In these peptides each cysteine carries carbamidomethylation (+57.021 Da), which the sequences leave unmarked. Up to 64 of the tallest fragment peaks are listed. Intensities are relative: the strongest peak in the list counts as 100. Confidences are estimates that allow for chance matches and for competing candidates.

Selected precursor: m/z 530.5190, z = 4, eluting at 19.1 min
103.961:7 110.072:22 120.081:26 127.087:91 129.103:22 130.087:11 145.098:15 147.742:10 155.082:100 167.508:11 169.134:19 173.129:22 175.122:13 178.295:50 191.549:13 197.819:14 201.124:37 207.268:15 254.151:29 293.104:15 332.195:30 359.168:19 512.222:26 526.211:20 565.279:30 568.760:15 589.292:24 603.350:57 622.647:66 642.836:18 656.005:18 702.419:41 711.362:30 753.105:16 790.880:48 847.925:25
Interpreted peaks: {"y(3)": 332.195, "y(6)": 603.350, "y(7)": 702.419, "y(14) 2+": 790.880, "y(15) 3+": 565.279, "y(17) 3+": 622.647, "b(2)": 155.082, "b(3)": 254.151, "y(1)-H2O": 129.103, "y(1)-NH3": 130.087, "a(2)": 127.087, "int. VT-CO": 173.129, "int. VT": 201.124, "imm H": 110.072}
Ranking:
#1 GPVTALCHCNGHLVSAIGQK, probability 0.90
Formula: C89H147N29O27S2; Calculated mass: 2118.0463 Da; Precursor error: +0.3 ppm; Share of listed intensity explained: 59%; Cleavages seen: 7 of 19; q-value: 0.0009; Source protein: Cleavage and polyadenylation specificity factor subunit 1 (CPSF1, Q10570); Location: 1170-1189; Observed mass: 2118.047 Da; Order not shown by the fragments: G1-P2, T4-A5, C7-L13, S15-I17, G18-K20

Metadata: Origin (species): Homo sapiens. The enzyme used for digestion was trypsin. MS instrument: Orbitrap Fusion Lumos.